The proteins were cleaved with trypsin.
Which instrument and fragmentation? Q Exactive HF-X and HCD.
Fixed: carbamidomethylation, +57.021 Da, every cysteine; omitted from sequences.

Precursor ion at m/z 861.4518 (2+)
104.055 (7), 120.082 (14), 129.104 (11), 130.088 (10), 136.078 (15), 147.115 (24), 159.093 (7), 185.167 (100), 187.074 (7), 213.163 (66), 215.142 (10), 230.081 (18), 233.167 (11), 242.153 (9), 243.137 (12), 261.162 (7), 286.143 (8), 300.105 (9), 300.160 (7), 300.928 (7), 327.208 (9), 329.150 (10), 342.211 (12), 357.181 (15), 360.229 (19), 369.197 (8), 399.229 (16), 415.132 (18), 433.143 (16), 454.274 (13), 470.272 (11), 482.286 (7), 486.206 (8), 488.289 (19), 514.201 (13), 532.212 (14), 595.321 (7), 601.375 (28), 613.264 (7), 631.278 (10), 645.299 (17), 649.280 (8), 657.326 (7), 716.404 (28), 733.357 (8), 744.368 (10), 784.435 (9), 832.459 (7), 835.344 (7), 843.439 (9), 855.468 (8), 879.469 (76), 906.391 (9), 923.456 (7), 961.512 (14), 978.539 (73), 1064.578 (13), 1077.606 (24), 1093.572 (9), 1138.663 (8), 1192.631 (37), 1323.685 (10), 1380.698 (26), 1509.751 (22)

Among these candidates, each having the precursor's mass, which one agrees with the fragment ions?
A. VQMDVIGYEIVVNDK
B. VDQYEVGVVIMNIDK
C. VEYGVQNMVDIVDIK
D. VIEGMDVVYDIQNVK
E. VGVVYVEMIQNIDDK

VIEGMDVVYDIQNVK, labeled D.

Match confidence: 99%
Explained peaks: 104.055 -> imm M, 129.104 -> y1-H2O, 130.088 -> y1-NH3, 136.078 -> imm Y, 147.115 -> y1, 185.167 -> a2, 187.074 -> internal-EG, 213.163 -> b2, 215.142 -> internal-IE-CO, 242.153 -> internal-IQ, 243.137 -> internal-IE, 300.160 -> internal-IEG, 342.211 -> b3, 357.181 -> internal-DIQ, 360.229 -> y3, 399.229 -> b4, 433.143 -> internal-EGMD, 488.289 -> y4, 601.375 -> y5, 645.299 -> b6, 716.404 -> y6, 744.368 -> b7, 843.439 -> b8, 879.469 -> y7, 961.512 -> y8-NH3, 978.539 -> y8, 1077.606 -> y9, 1192.631 -> y10, 1323.685 -> y11, 1380.698 -> y12, 1509.751 -> y13